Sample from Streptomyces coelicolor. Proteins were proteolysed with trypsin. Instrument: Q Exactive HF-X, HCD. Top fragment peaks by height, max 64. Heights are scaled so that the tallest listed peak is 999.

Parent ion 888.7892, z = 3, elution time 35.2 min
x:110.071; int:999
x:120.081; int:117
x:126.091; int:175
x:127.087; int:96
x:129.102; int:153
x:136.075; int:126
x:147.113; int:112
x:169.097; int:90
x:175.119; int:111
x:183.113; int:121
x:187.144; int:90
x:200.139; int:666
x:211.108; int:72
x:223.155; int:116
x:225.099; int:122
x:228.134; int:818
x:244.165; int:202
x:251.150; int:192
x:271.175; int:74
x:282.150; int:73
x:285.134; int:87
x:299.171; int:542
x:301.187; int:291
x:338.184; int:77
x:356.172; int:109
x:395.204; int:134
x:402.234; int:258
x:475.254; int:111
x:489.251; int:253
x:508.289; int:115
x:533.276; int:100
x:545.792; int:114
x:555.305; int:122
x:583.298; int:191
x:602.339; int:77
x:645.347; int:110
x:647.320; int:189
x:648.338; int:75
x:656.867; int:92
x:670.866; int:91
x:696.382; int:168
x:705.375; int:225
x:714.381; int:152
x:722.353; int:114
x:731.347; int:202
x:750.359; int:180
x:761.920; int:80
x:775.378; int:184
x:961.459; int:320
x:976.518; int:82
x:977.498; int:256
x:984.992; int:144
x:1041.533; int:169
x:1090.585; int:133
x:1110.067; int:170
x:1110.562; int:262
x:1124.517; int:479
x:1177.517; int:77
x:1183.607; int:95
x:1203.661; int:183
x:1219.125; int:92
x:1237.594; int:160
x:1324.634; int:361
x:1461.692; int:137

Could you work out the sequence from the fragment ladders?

Precursor (3+) at m/z 888.7892: neutral mass 2663.346 Da.

y-ion ladder, read starting at the C-terminus, from H2O plus a proton (19.018):
y1 147.113: +128.095 = K
y2 244.165: +97.052 = P
y3 301.187: +57.022 = G
y4 402.234: +101.047 = T
y5 533.276: +131.042 = M
y6 647.320: +114.044 = N
y7 775.378: +128.058 = Q
y8 961.459: +186.081 = W
y9 1124.517: +163.058 = Y
y10 1237.594: +113.077 = L/I
y11 1324.634: +87.040 = S
y12 1461.692: +137.058 = H
Delta mass, final y ion to intact peptide (MH+): 1202.66 = a gap, left open

b-ion series, N-terminus onward, starting at 1.007 (a proton):
b2 228.134: +227.127 = a gap (could be A + R, or L/I + N, or Q + V, in either order)
b3 299.171: +71.037 = A
b5 583.298: +284.127 = a gap (could be F + H, in either order)
b6 696.382: +113.084 = L/I
b? 977.498: +281.116 = a gap, left open
b? 1090.585: +113.087 = L/I
b? 1203.661: +113.076 = L/I

So far the sequence reads {227.127}A{284.127}L{281.116}LLHSLYWQNMTGPK, with masses in place of the unread parts. Leu and Ile weigh the same, so both are written L.

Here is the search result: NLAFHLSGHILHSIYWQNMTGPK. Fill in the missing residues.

The gap of 227.127 is NL, calculated 227.127.
The gap of 284.127 is FH, calculated 284.127.
The gap of 281.116 is SGH, calculated 281.112.
Total: 2663.343 Da calculated, 2663.346 Da from the precursor.

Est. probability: 99%
Peak labels:
- 110.071: imm H
- 120.081: imm F
- 129.102: y1-H2O
- 136.075: imm Y
- 147.113: y1
- 200.139: a2
- 211.108: b2-NH3
- 223.155: internal-HL-CO
- 225.099: internal-HS
- 228.134: b2
- 244.165: y2
- 251.150: internal-HL
- 271.175: a3
- 285.134: internal-FH
- 299.171: b3
- 301.187: y3
- 338.184: internal-HLS
- 356.172: internal-AFH
- 395.204: internal-HLSG
- 402.234: y4
- 489.251: b9^2+
- 533.276: y5
- 545.792: b10^2+
- 555.305: a5
- 583.298: b5
- 602.339: b11^2+
- 647.320: y6
- 670.866: b12^2+
- 696.382: b6
- 705.375: b13-H2O^2+
- 714.381: b13^2+
- 731.347: y12^2+
- 761.920: b14-H2O^2+
- 775.378: y7
- 961.459: y8
- 977.498: b9
- 984.992: y17^2+
- 1041.533: y18^2+
- 1090.585: b10
- 1110.067: y19^2+
- 1110.562: y19^2+ iso1
- 1124.517: y9
- 1183.607: y20^2+
- 1203.661: b11
- 1219.125: y21^2+
- 1237.594: y10
- 1324.634: y11
- 1461.692: y12